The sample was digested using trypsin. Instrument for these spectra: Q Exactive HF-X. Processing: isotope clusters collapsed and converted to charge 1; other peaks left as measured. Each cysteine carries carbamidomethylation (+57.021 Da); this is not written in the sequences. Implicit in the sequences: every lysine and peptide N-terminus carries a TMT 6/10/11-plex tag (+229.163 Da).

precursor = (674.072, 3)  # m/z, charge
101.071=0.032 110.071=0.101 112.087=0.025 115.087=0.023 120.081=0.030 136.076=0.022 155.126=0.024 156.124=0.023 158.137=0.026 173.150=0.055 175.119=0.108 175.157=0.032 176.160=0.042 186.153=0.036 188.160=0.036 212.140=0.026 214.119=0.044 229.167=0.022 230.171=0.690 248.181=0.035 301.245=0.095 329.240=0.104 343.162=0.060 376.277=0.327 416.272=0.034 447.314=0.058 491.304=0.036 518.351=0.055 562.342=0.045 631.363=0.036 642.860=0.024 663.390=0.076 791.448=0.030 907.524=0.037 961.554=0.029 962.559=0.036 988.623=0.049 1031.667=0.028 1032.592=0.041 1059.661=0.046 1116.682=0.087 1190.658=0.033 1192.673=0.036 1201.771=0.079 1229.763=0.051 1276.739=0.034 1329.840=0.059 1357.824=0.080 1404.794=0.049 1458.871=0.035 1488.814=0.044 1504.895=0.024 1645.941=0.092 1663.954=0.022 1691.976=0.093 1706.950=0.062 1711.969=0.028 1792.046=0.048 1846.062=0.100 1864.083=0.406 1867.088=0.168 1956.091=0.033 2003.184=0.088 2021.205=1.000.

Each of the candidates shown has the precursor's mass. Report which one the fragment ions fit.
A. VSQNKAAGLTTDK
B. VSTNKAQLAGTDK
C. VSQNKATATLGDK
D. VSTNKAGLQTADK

Option D. The matched b and y ions number 5 for A, 10 for B, 5 for C and 17 for D.

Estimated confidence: 0.99
Peak annotations: 376.28: y1 | 491.30: y2 | 562.34: y3 | 663.39: y4 | 791.45: y5 | 961.55: y7 | 1032.59: y8 | 1691.98: y12 | 329.24: b1 | 416.27: b2 | 631.36: b4 | 988.62: b5 | 1059.66: b6 | 1116.68: b7 | 1229.76: b8 | 1357.82: b9 | 1458.87: b10 | 301.25: a1 | 1031.67: a6 | 1201.77: a8 | 101.07: imm. Q | 230.17: cleaved tag